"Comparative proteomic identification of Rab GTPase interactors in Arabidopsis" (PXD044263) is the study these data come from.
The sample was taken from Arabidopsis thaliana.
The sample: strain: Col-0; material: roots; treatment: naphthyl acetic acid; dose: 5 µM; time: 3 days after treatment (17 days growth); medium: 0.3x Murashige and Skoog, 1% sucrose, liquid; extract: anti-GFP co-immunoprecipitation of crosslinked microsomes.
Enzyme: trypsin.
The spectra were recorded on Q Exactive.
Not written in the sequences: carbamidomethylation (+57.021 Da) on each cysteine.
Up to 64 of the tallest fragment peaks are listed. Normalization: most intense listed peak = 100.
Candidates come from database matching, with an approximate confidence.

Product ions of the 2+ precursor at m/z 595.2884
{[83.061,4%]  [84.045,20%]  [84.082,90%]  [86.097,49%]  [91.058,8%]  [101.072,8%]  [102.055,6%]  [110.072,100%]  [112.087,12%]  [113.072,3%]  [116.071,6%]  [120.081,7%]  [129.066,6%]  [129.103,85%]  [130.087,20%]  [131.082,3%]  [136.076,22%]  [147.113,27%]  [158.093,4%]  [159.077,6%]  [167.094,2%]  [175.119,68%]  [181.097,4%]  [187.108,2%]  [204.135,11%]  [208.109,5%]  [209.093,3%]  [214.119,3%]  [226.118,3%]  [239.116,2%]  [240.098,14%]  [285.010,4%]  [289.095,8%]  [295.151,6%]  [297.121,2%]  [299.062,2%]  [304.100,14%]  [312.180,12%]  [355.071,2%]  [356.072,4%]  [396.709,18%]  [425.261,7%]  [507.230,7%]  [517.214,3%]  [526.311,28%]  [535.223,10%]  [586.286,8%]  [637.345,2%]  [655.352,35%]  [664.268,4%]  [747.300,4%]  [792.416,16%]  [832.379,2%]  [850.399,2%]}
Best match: [-17.0265]-QQGTHETLHR
Match probability: 0.99
PTMs: cyclisation to pyroglutamate on the N-terminus
Chemical formula: C49H76N18O17
Share of listed intensity explained: 57%
Bond coverage: 8 of 9
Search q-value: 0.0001
Precursor neutral mass: 1188.562 Da
Interpreted peaks: 84.045: a1; 86.097: immonium L/I; 101.072: immonium Q; 102.055: immonium E; 110.072: immonium H; 112.087: immonium R-NH3; 131.082: internal-GT-CO; 158.093: y1-NH3; 159.077: internal-GT; 175.119: y1; 239.116: internal-TH; 240.098: b2; 295.151: y2-NH3; 297.121: b3; 312.180: y2; 396.709: y6^2; 425.261: y3; 507.230: a5; 517.214: b5-H2O; 526.311: y4; 535.223: b5; 586.286: p-H2O^2; 637.345: y5-H2O; 655.352: y5; 664.268: b6; 747.300: b7-H2O; 792.416: y6